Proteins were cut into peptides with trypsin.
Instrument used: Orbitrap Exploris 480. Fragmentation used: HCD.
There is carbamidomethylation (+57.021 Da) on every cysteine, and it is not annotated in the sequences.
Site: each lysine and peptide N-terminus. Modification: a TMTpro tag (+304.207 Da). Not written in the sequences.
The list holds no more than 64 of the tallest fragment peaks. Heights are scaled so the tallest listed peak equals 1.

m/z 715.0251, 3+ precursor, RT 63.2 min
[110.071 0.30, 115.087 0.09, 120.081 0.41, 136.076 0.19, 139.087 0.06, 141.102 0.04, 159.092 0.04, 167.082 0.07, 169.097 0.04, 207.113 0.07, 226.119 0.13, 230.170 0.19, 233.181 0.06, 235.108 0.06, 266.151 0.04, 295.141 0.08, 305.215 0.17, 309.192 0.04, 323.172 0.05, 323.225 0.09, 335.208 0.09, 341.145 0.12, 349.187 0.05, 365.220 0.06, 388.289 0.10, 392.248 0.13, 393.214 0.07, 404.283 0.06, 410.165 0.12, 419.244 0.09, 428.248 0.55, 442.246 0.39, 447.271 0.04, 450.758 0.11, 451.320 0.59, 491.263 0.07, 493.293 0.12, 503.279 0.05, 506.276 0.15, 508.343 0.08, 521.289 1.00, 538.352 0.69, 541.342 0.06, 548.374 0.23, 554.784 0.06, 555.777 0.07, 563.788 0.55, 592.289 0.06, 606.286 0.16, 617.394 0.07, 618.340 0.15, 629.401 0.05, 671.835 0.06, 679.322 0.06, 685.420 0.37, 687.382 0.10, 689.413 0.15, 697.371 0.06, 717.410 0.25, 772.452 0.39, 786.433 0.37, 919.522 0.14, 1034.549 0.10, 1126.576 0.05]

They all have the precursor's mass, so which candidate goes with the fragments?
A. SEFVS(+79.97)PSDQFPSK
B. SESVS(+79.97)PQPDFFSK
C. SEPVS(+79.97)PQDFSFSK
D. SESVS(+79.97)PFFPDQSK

Which one? C, SEPVS(+79.97)PQDFSFSK.

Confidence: near certain, 99%
Fragment annotation:
* 451.320 = y1
* 538.352 = y2
* 685.420 = y3
* 772.452 = y4
* 919.522 = y5
* 1034.549 = y6
* 392.248 = b1
* 521.289 = b2
* 618.340 = b3
* 717.410 = b4
* 503.279 = b2-H2O
* 786.433 = b5-H3PO4
* 1126.576 = b8-H3PO4
* 493.293 = a2
* 689.413 = a4
* 207.113 = internal FS-CO
* 226.119 = internal PQ
* 235.108 = internal FS
* 341.145 = internal PQD
* 120.081 = Imm-F
* 305.215 = tag ion